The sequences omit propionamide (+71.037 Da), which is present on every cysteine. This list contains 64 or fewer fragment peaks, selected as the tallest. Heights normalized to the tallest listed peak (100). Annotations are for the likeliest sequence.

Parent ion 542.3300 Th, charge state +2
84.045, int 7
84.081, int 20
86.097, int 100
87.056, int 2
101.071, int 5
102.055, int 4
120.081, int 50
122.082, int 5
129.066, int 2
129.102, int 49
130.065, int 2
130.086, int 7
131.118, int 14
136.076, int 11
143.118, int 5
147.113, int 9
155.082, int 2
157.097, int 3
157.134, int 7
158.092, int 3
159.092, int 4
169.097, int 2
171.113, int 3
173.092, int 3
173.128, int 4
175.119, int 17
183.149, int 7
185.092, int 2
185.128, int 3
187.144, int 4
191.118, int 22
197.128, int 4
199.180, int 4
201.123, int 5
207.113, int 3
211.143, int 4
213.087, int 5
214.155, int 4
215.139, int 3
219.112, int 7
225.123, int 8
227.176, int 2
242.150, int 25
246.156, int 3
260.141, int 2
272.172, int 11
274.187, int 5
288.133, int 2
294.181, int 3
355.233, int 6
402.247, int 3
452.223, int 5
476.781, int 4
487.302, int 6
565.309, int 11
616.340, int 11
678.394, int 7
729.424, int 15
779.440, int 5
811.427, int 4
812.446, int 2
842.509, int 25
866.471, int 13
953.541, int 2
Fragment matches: {"y1+": 175.119, "y2+": 246.156, "y4+": 487.302, "y5+": 616.340, "y6+": 729.424, "y7+": 842.509, "b2+": 242.150, "b3+": 355.233, "y1-NH3+": 158.092, "y8-NH3+": 953.541, "y8-H2O++": 476.781, "b2-NH3+": 225.123, "a2+": 214.155, "imm E-H2O": 84.045, "imm L/I": 86.097, "imm Q": 101.071, "imm E": 102.055}
Match: IQLLEQIAR - 99%
Modified residues: none
Molecular formula: C48H86N14O14
Precursor mass error: +0.6 ppm
Backbone bonds with an ion: 6 of 8
Protein: Glutamyl/glutaminyl-tRNA synthetase class Ib anti-codon binding domain-containing protein (PANT1444_LOCUS10271, A0A7S0ELC1)
Position in protein: 15-23
Observed mass: 1082.645 Da
Order not fixed by the main ion series: I1-Q2, Q6-I7

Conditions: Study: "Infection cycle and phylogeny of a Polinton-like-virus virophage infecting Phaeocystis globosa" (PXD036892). Conditions of this sample: method: Q Exactive HF. The protease here was trypsin. Acquired with HCD fragmentation.